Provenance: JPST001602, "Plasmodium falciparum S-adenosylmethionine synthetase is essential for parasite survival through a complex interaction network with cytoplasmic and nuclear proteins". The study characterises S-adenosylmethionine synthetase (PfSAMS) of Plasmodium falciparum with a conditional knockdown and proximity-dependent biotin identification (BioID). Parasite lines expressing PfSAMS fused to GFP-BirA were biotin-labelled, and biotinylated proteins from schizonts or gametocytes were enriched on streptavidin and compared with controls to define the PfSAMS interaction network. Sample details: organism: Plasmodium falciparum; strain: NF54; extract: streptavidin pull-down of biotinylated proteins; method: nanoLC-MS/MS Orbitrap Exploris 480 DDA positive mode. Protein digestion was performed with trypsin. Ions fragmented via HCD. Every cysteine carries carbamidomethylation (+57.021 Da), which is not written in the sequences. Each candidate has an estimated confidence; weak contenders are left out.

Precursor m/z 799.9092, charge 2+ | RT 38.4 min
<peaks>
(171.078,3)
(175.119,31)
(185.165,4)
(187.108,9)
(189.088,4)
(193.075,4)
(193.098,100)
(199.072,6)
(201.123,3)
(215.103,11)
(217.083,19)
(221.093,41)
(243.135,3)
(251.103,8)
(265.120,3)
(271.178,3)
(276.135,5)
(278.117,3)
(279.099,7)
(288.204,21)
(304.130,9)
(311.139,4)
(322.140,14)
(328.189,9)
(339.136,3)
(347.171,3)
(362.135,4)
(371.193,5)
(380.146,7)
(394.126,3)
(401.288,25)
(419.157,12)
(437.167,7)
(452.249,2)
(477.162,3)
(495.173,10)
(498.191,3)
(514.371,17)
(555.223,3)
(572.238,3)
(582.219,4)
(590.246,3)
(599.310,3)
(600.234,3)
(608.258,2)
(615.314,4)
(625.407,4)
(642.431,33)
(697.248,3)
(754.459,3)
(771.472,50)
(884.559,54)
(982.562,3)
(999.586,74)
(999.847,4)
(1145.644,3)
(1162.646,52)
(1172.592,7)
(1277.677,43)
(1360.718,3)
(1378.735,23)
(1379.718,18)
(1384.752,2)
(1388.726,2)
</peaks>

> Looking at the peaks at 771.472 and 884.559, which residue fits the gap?
The observed gap, 113.087, agrees with the residue mass of leucine or isoleucine (L/I), 113.084.

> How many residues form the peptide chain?
Its length is 13 residues.

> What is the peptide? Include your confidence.
GYTDYDLEQIILR (confidence 0.99)

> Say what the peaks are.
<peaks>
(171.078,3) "?"
(175.119,31) "y1"
(185.165,4) "?"
(187.108,9) "?"
(189.088,4) "int TD-CO"
(193.075,4) "?"
(193.098,100) "a2"
(199.072,6) "int TD-H2O"
(201.123,3) "?"
(215.103,11) "?"
(217.083,19) "int TD"
(221.093,41) "b2"
(243.135,3) "int LE"
(251.103,8) "int DY-CO"
(265.120,3) "int YT"
(271.178,3) "y2-NH3"
(276.135,5) "?"
(278.117,3) "?"
(279.099,7) "int DY"
(288.204,21) "y2"
(304.130,9) "b3-H2O"
(311.139,4) "?"
(322.140,14) "b3"
(328.189,9) "?"
(339.136,3) "?"
(347.171,3) "?"
(362.135,4) "int YTD-H2O"
(371.193,5) "int LEQ"
(380.146,7) "int YTD"
(394.126,3) "int DYD"
(401.288,25) "y3"
(419.157,12) "b4-H2O"
(437.167,7) "b4"
(452.249,2) "?"
(477.162,3) "?"
(495.173,10) "int TDYD"
(498.191,3) "?"
(514.371,17) "y4"
(555.223,3) "?"
(572.238,3) "a5"
(582.219,4) "b5-H2O"
(590.246,3) "?"
(599.310,3) "?"
(600.234,3) "b5"
(608.258,2) "?"
(615.314,4) "?"
(625.407,4) "y5-NH3"
(642.431,33) "y5"
(697.248,3) "b6-H2O"
(754.459,3) "?"
(771.472,50) "y6"
(884.559,54) "y7"
(982.562,3) "y8-NH3"
(999.586,74) "y8"
(999.847,4) "?"
(1145.644,3) "?"
(1162.646,52) "y9"
(1172.592,7) "?"
(1277.677,43) "y10"
(1360.718,3) "y11-H2O"
(1378.735,23) "y11"
(1379.718,18) "?"
(1384.752,2) "?"
(1388.726,2) "?"
</peaks>

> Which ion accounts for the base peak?
The signal at m/z 193.098 corresponds to a2, namely the first 2 residues (GY), charge 1+, minus CO.

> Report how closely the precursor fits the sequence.
The theoretical value, m/z 799.9067, yields a relative error of +3.2 ppm.